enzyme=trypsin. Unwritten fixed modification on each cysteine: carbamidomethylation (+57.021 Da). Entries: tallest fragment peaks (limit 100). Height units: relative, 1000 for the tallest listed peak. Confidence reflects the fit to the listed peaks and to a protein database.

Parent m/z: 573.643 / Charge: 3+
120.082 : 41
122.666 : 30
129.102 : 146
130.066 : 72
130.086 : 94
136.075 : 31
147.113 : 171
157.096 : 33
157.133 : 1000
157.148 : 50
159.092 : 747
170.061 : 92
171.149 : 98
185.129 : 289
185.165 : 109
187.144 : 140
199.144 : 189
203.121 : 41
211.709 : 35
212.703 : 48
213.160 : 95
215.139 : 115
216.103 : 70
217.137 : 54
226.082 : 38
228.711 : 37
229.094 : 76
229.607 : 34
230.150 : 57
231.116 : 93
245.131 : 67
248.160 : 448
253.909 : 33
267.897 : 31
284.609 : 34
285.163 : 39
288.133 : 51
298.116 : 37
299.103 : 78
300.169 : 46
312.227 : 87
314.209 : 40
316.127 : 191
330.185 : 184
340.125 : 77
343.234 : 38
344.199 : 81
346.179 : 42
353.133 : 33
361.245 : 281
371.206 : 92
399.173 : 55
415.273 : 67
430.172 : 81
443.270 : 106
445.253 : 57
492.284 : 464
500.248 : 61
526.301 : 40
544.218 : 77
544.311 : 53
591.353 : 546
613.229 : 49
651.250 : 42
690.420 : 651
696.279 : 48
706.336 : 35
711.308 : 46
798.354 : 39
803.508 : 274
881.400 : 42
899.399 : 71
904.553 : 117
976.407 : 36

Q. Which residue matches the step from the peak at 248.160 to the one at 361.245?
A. Measured gap 113.085 versus residue mass 113.084: a match to leucine or isoleucine (L/I).

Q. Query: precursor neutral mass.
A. M = (m/z − 1.00728) × 3 = 1717.907 Da.

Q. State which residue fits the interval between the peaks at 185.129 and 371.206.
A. The observed gap, 186.077, agrees with the residue mass of tryptophan (W), 186.079.

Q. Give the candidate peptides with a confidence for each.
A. ALWENNSTIVVMLTK, probability 0.99

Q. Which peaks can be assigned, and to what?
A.
| m/z | ion |
|---|---|
| 129.102 | y1-18 |
| 130.086 | y1-17 |
| 147.113 | y1 |
| 157.133 | a2 |
| 159.092 | imm. W |
| 171.149 | VV-28 internal |
| 185.129 | b2 |
| 185.165 | IV-28 internal |
| 187.144 | TI-28 internal |
| 199.144 | VV internal |
| 203.121 | VM-28 internal |
| 213.160 | IV internal |
| 215.139 | TI internal |
| 217.137 | ML-28 internal |
| 229.094 | NN internal |
| 230.150 | y2-18 |
| 231.116 | VM internal |
| 245.131 | ML internal |
| 248.160 | y2 |
| 288.133 | WE-28 internal |
| 298.116 | WE-18 internal |
| 300.169 | LW internal |
| 312.227 | IVV internal |
| 314.209 | TIV internal |
| 316.127 | WE internal |
| 330.185 | VVM internal |
| 343.234 | y3-18 |
| 344.199 | VML internal |
| 346.179 | MLT internal |
| 361.245 | y3 |
| 371.206 | b3 |
| 430.172 | WEN internal |
| 443.270 | IVVM internal |
| 492.284 | y4 |
| 500.248 | b4 |
| 544.218 | WENN internal |
| 544.311 | y10-18^2 |
| 591.353 | y5 |
| 690.420 | y6 |
| 711.308 | b6-17 |
| 803.508 | y7 |
| 899.399 | b8-17 |
| 904.553 | y8 |